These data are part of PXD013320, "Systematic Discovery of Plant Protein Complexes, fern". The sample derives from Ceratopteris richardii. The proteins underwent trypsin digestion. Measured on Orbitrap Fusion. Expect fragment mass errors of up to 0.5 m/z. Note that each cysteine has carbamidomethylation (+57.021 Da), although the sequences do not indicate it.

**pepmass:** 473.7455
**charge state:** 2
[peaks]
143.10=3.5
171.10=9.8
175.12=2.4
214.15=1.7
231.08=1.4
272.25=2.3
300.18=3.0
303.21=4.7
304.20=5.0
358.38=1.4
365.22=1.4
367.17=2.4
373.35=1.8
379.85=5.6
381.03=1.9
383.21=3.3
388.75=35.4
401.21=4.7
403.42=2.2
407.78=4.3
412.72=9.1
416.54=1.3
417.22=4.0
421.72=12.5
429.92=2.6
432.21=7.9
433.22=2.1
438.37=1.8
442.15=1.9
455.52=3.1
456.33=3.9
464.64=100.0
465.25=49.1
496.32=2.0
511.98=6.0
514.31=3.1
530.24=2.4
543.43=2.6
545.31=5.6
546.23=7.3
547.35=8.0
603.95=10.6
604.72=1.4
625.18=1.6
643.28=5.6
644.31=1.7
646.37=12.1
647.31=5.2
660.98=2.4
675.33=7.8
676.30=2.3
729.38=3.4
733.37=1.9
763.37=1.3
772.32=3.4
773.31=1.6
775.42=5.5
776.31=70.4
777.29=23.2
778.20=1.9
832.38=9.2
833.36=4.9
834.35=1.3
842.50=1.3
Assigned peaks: 175.12 is y1 +R | 304.20 is y2 +E | 417.22 is y3 +L | 546.23 is y4 +E | 675.33 is y5 +E | 776.31 is y6 +T | 388.75 is y6 2+ | 171.10 is b2 +AV | 272.25 is b3 +T | 401.21 is b4 +E | 530.24 is b5 +E | 643.28 is b6 +L | 772.32 is b7 +E | 383.21 is b4-H2O | 143.10 is a2 | 464.64 is p-H2O 2+ | 644.31 is b6 iso1 | 676.30 is y5 iso1 | 773.31 is b7 iso1 | 777.29 is y6 iso1
Proposed peptide: AVTEELER
Chance of being right: 0.99
Mods: none | Monoisotopic mass: 945.4767 Da | Precursor error: -0.3 ppm | Bond coverage: 6 of 7 | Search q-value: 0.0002 | Source protein: Ferredoxin--nitrite reductase, chloroplastic (KP509_19G051000, A0A8T2SM98) | Protein positions: 532-539 | Residues whose order the peaks leave open: A1-V2